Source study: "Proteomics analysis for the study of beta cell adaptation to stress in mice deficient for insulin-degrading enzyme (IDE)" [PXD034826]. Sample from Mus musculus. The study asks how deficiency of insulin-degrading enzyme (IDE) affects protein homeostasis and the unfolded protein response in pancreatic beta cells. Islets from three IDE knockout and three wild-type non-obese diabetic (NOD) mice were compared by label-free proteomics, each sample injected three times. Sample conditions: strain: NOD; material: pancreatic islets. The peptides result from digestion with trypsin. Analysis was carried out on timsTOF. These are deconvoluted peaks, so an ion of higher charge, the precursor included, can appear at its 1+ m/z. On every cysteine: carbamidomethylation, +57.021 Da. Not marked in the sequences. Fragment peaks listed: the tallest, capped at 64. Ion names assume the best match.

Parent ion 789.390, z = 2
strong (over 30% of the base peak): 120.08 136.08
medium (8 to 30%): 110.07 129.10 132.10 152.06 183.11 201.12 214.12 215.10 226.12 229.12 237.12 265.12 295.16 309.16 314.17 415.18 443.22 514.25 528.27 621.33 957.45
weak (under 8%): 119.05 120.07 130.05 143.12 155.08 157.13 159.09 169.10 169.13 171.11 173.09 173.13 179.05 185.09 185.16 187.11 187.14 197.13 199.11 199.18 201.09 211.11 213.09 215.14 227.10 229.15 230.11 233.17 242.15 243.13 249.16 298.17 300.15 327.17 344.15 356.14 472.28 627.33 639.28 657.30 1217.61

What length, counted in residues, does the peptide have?
Length: 15 residues.

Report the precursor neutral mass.
By the relation M = (m/z − 1.00728) × 2, M is 1576.765 Da.

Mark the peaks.
y1 +I 132.10, y2 +Y 295.16, y6 621.33, b2 +VD 215.10, b3 +V 314.17, b4 +E 443.22, b5 +A 514.25, b6 +L 627.33, b9 +ENS 957.45, a2 187.11, int PGA 226.12, int GAT 230.11, int VEA 300.15, int PGAT 327.17, int DVE 344.15, int DVEA 415.18, imm(Y) 136.08

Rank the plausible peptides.
1. VDVEALENSPGATYI | 0.99

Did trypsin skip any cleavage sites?
No.

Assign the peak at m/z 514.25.
m/z 514.25: b5, the first 5 residues (VDVEA), charge 1+.

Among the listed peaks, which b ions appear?
b2, b3, b4, b5, b6 and b9.